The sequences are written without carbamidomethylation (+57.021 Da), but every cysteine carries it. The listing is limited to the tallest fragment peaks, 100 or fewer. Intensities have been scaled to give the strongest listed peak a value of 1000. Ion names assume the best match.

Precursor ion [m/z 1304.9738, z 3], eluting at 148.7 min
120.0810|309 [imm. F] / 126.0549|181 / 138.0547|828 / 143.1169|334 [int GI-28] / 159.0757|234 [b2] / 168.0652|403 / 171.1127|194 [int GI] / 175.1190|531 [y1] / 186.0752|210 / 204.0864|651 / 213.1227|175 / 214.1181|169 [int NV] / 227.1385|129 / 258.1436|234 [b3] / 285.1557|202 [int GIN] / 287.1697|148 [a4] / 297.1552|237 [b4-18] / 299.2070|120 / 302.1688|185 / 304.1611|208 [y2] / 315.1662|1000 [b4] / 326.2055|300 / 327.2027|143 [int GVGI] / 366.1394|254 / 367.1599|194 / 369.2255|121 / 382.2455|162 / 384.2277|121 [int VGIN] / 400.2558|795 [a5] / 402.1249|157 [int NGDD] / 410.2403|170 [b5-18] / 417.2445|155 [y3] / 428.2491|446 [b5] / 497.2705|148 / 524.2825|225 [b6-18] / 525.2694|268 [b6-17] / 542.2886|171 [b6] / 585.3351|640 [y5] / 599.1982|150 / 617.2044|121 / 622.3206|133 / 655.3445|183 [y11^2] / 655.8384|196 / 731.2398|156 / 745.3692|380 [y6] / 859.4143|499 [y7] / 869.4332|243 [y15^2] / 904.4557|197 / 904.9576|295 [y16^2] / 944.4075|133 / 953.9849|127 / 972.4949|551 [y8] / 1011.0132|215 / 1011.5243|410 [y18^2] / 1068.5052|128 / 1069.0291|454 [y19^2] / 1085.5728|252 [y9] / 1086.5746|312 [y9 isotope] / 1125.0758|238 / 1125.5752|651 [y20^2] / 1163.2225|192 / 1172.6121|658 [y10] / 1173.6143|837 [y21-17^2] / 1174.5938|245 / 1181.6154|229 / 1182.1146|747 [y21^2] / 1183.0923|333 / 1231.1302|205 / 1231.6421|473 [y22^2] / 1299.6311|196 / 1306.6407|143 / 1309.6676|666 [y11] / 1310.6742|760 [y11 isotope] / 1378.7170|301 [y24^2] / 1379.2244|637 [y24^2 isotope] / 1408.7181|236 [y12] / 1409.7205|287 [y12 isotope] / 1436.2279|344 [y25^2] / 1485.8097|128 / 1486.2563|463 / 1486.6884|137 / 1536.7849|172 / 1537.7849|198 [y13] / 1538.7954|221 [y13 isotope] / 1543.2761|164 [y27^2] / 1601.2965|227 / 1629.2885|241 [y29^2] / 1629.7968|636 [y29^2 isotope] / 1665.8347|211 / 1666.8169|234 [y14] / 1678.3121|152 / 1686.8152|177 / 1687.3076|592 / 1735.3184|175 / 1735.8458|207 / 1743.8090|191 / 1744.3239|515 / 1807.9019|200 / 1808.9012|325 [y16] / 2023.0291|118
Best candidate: TGVGINNGDDVDFFVLLDNVAAEQ(deam)VHSLLNCPALER [likely]; else TGVGINNGDDVDFFVLLDN(deam)VAAEQVHSLLNCPALER [long shot]
The site of the modification is ambiguous.
Taxon: Mus musculus
Measured neutral mass: 3911.900 Da

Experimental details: Sample organism: Mus musculus. Sample conditions: genotype: wild type; material: kidney; extract: integral membrane fraction (carbonate-extracted); time: adult. Proteolysis: trypsin.